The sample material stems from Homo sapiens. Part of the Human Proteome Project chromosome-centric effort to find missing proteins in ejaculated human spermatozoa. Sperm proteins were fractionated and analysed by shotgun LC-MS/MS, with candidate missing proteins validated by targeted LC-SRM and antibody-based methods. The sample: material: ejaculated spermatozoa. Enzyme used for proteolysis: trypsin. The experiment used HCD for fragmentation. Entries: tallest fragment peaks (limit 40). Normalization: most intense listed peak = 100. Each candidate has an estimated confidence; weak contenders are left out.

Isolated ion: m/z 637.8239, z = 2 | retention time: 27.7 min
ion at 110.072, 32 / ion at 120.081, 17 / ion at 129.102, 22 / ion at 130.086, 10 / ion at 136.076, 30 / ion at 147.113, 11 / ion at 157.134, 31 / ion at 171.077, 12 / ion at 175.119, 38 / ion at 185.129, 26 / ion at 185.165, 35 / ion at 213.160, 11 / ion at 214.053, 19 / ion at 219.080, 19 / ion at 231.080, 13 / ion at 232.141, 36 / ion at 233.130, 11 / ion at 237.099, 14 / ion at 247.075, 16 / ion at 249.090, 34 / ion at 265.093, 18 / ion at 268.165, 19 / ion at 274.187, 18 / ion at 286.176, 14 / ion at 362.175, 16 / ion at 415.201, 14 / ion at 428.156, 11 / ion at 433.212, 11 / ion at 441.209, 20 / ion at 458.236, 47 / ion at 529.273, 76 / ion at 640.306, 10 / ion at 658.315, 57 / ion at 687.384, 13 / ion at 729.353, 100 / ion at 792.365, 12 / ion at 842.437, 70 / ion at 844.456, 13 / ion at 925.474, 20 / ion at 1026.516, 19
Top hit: ALTM[Oxidation]LAEAPEGR [0.99]
Calculated monoisotopic mass: 1273.6336 Da
Intensity explained: 66%
Bond coverage: 9 of 11
Peak annotations: 157.134 = a2, 175.119 = y1, 185.129 = b2, 231.080 = int. TM[Oxidation]-H2O, 232.141 = y2, 249.090 = int. TM[Oxidation], 268.165 = b3-H2O, 286.176 = b3, 362.175 = int. LTM[Oxidation], 415.201 = b4-H2O, 433.212 = b4, 441.209 = y4-NH3, 458.236 = y4, 529.273 = y5, 640.306 = y6-H2O, 658.315 = y6, 729.353 = y7, 842.437 = y8, 925.474 = y9-CH4SO, 1026.516 = y10-CH4SO